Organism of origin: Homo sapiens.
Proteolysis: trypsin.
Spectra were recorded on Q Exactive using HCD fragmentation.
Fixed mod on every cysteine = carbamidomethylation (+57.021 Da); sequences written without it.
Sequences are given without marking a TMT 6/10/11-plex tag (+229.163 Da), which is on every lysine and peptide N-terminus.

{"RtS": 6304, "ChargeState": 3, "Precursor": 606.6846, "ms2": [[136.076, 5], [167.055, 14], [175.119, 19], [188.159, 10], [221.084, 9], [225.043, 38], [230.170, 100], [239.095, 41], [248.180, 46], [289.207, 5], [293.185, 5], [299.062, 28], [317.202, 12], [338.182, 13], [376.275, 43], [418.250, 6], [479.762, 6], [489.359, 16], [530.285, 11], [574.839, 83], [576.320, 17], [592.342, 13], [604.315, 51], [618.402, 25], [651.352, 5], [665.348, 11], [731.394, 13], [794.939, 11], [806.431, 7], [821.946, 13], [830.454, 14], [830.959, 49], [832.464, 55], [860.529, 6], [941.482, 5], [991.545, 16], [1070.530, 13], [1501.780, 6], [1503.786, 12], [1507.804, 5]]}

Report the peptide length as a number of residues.
12 residues in total.

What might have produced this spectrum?
STGEPTREIELK (prob. 0.99)

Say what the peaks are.
230.170: intact tag; 289.207: a1+; 317.202: b1+; 376.275: y1+; 418.250: b2+; 479.762: b7++; 489.359: y2+; 576.320: a4+; 604.315: b4+; 618.402: y3+; 665.348: b10++; 860.529: y5+; 941.482: b7-NH3+; 1070.530: b8-NH3+

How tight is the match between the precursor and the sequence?
Error +1.1 ppm vs. calculated m/z 606.6840.

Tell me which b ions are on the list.
b1, b2, b4, b7 and b10.

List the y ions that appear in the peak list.
y1, y2, y3 and y5.

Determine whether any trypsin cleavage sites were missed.
Cleavage did not occur after R7; the total is 1.